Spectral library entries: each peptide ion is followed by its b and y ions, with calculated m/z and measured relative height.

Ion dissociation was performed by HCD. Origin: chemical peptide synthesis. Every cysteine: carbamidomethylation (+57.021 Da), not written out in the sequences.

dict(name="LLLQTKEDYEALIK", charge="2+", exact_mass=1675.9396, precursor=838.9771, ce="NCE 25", peaks={147.113: (14, "y1"), 227.175: (43, "b2"), 260.197: (29, "y2"), 652.840: (43, "b11++"), 669.351: (29, "y11++"), 709.382: (29, "b12++"), 725.893: (100, "y12++"), 736.424: (14, "y6"), 782.435: (14, "y13++"), 980.494: (29, "y8"), 1108.589: (29, "y9"), 1209.636: (43, "y10"), 1304.673: (29, "b11"), 1337.695: (14, "y11"), 1417.757: (29, "b12")})

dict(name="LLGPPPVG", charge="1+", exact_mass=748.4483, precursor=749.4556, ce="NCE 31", peaks={227.175: (3, "b2"), 272.160: (11, "y3"), 284.197: (5, "b3"), 369.213: (100, "y4"), 381.250: (4, "b4"), 466.266: (64, "y5"), 478.302: (6, "b5"), 523.287: (25, "y6"), 636.372: (2, "y7"), 674.424: (6, "b7")})

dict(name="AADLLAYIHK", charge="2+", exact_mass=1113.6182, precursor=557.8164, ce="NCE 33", peaks={143.081: (37, "b2"), 147.113: (9, "y1"), 258.108: (100, "b3"), 284.172: (53, "y2"), 371.193: (23, "b4"), 372.724: (4, "y6++"), 397.256: (13, "y3"), 429.266: (4, "y7++"), 484.277: (6, "b5"), 486.779: (5, "y8++"), 522.298: (4, "y9++"), 555.314: (3, "b6"), 560.319: (16, "y4"), 631.356: (48, "y5"), 718.377: (2, "b7"), 744.440: (34, "y6"), 857.524: (8, "y7"), 972.551: (14, "y8"), 1043.588: (2, "y9")})

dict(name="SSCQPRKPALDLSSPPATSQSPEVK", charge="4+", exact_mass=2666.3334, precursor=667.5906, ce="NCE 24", peaks={147.113: (7, "y1"), 246.181: (10, "y2"), 344.187: (3, "y6++"), 387.703: (8, "y7++"), 438.227: (15, "y8++"), 463.161: (5, "b4"), 472.277: (16, "y4"), 509.924: (3, "b14+++"), 522.272: (3, "y10++"), 542.275: (8, "b15+++"), 559.309: (38, "y5"), 563.295: (3, "b10++"), 570.798: (57, "y11++"), 574.626: (5, "b16+++"), 598.305: (7, "b17+++"), 614.314: (3, "y12++"), 620.809: (5, "b11++"), 631.988: (21, "b18+++"), 660.998: (5, "b19+++"), 677.351: (5, "b12++"), 687.367: (30, "y6"), 720.867: (10, "b13++"), 732.695: (8, "b21+++"), 764.383: (100, "b14++"), 774.399: (34, "y7"), 812.909: (5, "b15++"), 875.447: (26, "y8"), 896.954: (41, "b17++"), 946.484: (11, "y9"), 947.478: (18, "b18++"), 990.994: (3, "b19++"), 1043.537: (16, "y10")})

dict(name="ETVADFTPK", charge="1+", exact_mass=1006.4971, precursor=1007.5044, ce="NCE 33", peaks={147.113: (14, "y1"), 231.098: (14, "b2"), 244.166: (100, "y2"), 330.166: (20, "b3"), 345.213: (40, "y3"), 401.203: (10, "b4"), 492.282: (20, "y4"), 516.230: (26, "b5"), 607.309: (14, "y5"), 663.298: (10, "b6"), 678.346: (10, "y6"), 764.346: (8, "b7"), 777.414: (3, "y7"), 878.462: (3, "y8")})